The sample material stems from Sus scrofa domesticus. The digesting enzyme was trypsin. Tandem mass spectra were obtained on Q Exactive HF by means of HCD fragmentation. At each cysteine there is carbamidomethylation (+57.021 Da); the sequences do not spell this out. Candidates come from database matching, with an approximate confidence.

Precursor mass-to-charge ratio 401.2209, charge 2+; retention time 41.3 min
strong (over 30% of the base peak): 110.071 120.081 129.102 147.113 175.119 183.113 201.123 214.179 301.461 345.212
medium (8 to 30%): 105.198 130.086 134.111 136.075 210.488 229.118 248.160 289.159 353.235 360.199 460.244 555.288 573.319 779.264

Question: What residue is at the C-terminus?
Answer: Lysine, K.

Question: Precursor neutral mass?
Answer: 800.427 Da = 2 × (m/z − 1.00728).

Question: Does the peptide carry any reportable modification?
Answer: Negative.

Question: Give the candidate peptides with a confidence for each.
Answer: EVIDPTK (0.99)

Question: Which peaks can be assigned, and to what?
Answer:
129.102 y1-H2O
130.086 y1-NH3
147.113 y1
201.123 a2
229.118 b2
248.160 y2
345.212 y3
460.244 y4
573.319 y5

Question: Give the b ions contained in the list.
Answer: b2.

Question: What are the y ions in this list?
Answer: y1, y2, y3, y4 and y5.

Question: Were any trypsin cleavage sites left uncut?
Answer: Zero missed sites.